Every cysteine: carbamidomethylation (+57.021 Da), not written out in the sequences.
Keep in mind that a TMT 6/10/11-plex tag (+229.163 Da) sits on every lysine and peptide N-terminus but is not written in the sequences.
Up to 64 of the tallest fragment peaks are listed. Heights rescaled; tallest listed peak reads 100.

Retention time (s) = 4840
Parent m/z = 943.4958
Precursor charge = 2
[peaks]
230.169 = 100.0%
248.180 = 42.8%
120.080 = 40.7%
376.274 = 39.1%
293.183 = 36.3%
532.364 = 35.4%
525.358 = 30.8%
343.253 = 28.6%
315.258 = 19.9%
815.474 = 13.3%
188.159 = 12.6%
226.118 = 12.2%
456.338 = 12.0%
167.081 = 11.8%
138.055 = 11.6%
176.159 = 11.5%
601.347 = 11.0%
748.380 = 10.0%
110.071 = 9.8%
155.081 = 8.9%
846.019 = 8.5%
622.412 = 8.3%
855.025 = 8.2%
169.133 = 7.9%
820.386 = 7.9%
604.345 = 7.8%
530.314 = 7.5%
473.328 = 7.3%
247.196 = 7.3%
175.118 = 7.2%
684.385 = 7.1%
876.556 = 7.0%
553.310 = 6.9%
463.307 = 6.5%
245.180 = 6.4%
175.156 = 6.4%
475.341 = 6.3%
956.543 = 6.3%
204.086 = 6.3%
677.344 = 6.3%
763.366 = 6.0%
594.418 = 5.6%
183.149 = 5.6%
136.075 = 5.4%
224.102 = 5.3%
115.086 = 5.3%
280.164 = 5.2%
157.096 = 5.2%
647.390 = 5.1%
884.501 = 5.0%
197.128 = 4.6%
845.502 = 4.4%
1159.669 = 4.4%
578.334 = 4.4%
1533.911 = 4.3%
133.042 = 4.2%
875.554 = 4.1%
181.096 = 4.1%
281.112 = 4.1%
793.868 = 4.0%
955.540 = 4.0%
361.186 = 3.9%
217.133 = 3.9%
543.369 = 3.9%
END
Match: LIS(+79.97)PLAS(+79.97)PADGVK
Confidence in the match: 99%
Mods: phosphorylation on S3 and phosphorylation on S7; Formula: C73[13C]8H140N16[15N]2O28P2; Theoretical neutral mass: 1884.9769 Da; Explained intensity: 42%; Cleavages seen: 7 of 12; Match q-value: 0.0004; Source protein: Protein ELYS (AHCTF1, Q8WYP5); Taxon: Homo sapiens; Observed mass: 1884.977 Da; Stretches of unproven order: S3-S7, P8-A9
Fragment assignments: 230.17 -> intact tag, 315.26 -> a1, 343.25 -> b1, 376.27 -> y1, 456.34 -> b2, 475.34 -> y2, 525.36 -> b3-H3PO4, 532.36 -> y3, 622.41 -> b4-H3PO4, 647.39 -> y4, 763.37 -> y12-H2O++, 815.47 -> y6, 884.50 -> y7-H3PO4, 955.54 -> y8-H3PO4

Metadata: Material from Homo sapiens was analysed. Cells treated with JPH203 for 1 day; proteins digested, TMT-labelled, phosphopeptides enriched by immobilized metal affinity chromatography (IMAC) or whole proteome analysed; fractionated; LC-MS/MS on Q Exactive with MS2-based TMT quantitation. Recorded for this sample: strain: KKU-100; material: biliary tract cancer cells; extract: IMAC phosphopeptide enrichment. Digestion: trypsin. The peptides were measured on Q Exactive.